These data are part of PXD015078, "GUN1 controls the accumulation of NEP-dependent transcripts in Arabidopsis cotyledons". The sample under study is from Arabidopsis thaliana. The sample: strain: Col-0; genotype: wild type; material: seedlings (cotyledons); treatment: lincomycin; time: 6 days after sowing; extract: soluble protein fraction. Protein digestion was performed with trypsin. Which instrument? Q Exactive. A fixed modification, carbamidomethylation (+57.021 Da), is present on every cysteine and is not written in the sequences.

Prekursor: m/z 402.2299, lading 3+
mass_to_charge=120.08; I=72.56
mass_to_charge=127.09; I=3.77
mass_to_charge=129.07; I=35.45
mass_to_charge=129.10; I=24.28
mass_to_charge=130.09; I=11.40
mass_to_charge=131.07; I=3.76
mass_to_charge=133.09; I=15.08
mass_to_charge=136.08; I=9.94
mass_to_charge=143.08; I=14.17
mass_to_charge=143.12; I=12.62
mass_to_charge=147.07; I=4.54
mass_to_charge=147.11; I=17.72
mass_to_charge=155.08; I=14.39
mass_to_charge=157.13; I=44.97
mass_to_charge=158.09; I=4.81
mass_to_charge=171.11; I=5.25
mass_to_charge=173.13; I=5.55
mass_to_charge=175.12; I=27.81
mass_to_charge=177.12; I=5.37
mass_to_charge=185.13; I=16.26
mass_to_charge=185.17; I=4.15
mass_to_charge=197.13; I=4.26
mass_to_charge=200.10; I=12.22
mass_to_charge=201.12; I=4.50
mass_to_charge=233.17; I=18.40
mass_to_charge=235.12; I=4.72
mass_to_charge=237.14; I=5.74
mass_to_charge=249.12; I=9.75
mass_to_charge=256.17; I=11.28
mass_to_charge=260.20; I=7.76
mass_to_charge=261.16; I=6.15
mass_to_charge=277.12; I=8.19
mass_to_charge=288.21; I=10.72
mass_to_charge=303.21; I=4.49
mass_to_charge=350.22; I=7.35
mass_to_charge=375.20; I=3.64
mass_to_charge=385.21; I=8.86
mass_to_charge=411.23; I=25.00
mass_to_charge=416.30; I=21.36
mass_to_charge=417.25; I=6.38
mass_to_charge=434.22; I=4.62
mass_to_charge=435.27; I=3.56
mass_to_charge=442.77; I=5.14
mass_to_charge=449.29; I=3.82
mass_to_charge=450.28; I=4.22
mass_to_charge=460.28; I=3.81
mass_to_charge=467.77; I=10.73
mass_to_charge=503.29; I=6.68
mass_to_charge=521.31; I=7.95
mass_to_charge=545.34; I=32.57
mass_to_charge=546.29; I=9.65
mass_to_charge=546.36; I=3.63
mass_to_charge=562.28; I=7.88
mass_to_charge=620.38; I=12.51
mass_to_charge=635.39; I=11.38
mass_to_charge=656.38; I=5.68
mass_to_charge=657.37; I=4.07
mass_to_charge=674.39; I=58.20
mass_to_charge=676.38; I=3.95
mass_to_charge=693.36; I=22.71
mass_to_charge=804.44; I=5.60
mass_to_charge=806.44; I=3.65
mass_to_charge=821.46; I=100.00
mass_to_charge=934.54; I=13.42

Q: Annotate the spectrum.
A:
imm F	120.08
b2	129.07
y1-H2O	129.10
y1-NH3	130.09
int AA	143.08
y1	147.11
int AI-CO	157.13
int AI	185.13
b3	200.10
int IF-CO	233.17
int FE-CO	249.12
int AAI	256.17
int IF	261.16
int FE	277.12
y2	303.21
y6++	411.23
y3	416.30
y7++	467.77
y8++	503.29
y4	545.34
y5-H2O	656.38
y5	674.39
y6	821.46
y7	934.54

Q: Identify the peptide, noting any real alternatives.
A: GAAAIFEEIRK
Assignment confidence: secure, 99%

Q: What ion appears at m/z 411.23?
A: At m/z 411.23 the ion is y6++, which denotes the last 6 residues (FEEIRK), charge 2+.

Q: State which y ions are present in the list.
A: y1, y2, y3, y4, y5, y6, y7 and y8.